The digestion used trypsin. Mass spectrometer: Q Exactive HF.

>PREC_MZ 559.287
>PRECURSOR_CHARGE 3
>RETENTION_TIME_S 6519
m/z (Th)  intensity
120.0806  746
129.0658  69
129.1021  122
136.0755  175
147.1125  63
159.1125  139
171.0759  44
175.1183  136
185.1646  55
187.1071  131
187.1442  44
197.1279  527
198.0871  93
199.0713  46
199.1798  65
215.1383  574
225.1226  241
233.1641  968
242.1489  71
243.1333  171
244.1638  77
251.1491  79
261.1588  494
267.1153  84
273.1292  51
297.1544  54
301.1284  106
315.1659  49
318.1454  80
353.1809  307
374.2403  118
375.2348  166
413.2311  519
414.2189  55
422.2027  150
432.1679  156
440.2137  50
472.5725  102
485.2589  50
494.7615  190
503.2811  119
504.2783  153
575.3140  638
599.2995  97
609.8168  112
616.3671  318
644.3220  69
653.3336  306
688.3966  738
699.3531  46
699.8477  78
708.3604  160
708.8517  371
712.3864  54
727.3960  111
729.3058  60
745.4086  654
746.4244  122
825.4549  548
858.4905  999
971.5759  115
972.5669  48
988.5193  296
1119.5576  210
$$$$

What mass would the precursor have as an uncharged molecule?
Mass (neutral) 1674.839 Da, computed as (m/z − 1.00728) × 3.

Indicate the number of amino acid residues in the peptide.
Peptide length = 14 residues.

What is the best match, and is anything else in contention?
  ELQSVMYHLAESLR: 0.99

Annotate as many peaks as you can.
175.12 is y1, 375.23 is y3, 504.28 is y4, 575.31 is y5, 688.40 is y6, 825.45 is y7, 413.23 is y7++, 988.52 is y8, 494.76 is y8++, 1119.56 is y9, 609.82 is y10++, 653.33 is y11++, 243.13 is b2, 644.32 is y11-H2O++, 708.36 is y12-H2O++, 708.85 is y12-NH3++, 225.12 is b2-H2O, 353.18 is b3-H2O, 440.21 is b4-H2O, 215.14 is a2, 159.11 is internal-SV-CO, 187.11 is internal-SV, 242.15 is internal-LQ, 251.15 is internal-HL, 297.15 is internal-QSV-H2O, 301.13 is internal-YH, 315.17 is internal-QSV, 318.15 is internal-SVM, 432.17 is internal-MYH, 136.08 is Y immonium

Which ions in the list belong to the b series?
b2.

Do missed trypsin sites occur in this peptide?
Missed sites: 0.